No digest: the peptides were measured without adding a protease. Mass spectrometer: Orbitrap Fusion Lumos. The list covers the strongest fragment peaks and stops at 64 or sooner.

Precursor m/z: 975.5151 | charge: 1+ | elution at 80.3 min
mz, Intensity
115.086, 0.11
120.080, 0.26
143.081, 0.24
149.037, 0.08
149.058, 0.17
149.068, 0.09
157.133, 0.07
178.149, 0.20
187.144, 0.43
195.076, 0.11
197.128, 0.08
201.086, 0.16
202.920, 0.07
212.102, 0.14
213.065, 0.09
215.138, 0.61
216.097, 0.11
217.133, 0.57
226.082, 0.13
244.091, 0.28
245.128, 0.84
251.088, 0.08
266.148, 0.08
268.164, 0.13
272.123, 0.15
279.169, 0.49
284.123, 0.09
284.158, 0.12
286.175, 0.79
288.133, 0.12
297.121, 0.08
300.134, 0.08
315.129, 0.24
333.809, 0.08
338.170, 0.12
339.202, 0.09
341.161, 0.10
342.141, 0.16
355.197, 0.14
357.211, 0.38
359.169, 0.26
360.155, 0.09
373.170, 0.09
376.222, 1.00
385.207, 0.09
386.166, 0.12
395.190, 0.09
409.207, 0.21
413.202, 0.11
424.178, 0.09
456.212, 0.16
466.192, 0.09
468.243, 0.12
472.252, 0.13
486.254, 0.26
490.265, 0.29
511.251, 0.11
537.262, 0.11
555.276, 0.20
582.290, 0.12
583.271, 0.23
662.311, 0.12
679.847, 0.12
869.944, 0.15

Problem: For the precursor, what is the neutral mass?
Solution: 974.508 Da, calculated as (m/z − 1.00728) × 1.

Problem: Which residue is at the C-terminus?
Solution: The residue is leucine or isoleucine (L/I).

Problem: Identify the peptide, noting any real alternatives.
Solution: TLAAENPFL 99%

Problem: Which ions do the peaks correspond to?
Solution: 376.22 [y3], 286.18 [b3], 215.14 [b2], 279.17 [y2], 187.14 [a2], 357.21 [b4], 490.27 [y4], 120.08 [immonium F], 359.17 [int(NPF)], 486.25 [b5], 315.13 [int(AEN)], 583.27 [b6-NH3], 272.12 [int(AAE)], 472.25 [y4-H2O], 468.24 [b5-H2O], 582.29 [b6-H2O], 386.17 [int(AAEN)], 385.21 [int(LAAE)], 339.20 [b4-H2O], 297.12 [int(AEN-H2O)]

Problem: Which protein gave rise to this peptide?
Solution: Protein kinase C delta type (PRKCD, Q05655, Homo sapiens), residues 402 to 410.

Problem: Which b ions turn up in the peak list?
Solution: b2, b3, b4 and b5.

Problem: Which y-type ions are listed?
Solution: y2, y3 and y4.